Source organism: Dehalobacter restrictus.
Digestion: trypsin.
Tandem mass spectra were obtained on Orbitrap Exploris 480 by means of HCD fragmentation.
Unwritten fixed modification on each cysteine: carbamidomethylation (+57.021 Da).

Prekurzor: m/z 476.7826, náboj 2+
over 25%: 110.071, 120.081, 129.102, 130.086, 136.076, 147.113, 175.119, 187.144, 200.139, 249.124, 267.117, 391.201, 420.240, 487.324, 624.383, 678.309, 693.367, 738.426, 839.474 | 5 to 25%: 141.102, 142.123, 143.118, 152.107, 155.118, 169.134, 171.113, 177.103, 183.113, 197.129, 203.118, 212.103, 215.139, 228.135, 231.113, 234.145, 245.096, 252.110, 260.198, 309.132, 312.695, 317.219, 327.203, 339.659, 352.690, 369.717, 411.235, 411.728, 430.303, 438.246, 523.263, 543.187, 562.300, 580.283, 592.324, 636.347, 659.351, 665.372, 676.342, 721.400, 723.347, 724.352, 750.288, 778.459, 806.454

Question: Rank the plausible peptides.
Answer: LTNHGIGLK 0.99

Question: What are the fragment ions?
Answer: 110.07 Imm-H, 129.10 y1-H2O, 130.09 y1-NH3, 143.12 internal GI-CO, 147.11 y1, 171.11 internal GI, 187.14 a2, 197.13 b2-H2O, 215.14 b2, 228.14 internal GIG, 252.11 internal NH, 260.20 y2, 309.13 internal NHG, 312.70 y6²⁺, 317.22 y3, 369.72 y7²⁺, 411.24 y8-H2O²⁺, 411.73 y8-NH3²⁺, 420.24 y8²⁺, 430.30 y4, 487.32 y5, 523.26 b5, 624.38 y6, 636.35 b6, 665.37 a7, 676.34 b7-NH3, 693.37 b7, 721.40 y7-NH3, 738.43 y7, 778.46 a8, 806.45 b8, 839.47 y8

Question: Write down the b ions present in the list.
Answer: b2, b5, b6, b7 and b8.

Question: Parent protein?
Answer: LysR family transcriptional regulator (GQ588_06400, A0A857DII0), residues 210 to 218.

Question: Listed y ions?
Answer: y1, y2, y3, y4, y5, y6, y7 and y8.

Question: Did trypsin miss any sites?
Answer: Count: 0.